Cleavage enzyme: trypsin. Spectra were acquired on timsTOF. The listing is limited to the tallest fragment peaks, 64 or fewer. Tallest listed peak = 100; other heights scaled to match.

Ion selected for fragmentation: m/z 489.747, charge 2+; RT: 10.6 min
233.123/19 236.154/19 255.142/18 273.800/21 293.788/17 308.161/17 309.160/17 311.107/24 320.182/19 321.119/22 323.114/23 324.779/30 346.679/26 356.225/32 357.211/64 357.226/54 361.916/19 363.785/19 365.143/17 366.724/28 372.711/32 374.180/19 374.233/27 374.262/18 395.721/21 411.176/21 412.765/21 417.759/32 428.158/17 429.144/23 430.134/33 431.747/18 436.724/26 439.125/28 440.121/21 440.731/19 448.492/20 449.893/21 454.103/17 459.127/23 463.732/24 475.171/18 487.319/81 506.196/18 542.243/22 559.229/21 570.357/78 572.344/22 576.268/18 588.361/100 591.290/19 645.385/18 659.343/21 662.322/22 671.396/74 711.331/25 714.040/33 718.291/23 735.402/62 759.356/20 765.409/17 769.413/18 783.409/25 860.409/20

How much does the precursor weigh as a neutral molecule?
977.479 Da, where the mass equals 2 times (m/z − 1.00728).

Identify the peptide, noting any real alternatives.
ENM(ox)TLQVK
Confidence: very strong
Also possible: n/a

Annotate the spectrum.
588.361 is y5, 487.319 is y4, 570.357 is y5-H2O, 357.211 is y3-NH3, 735.402 is y6, 374.233 is y3

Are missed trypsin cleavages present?
It has none.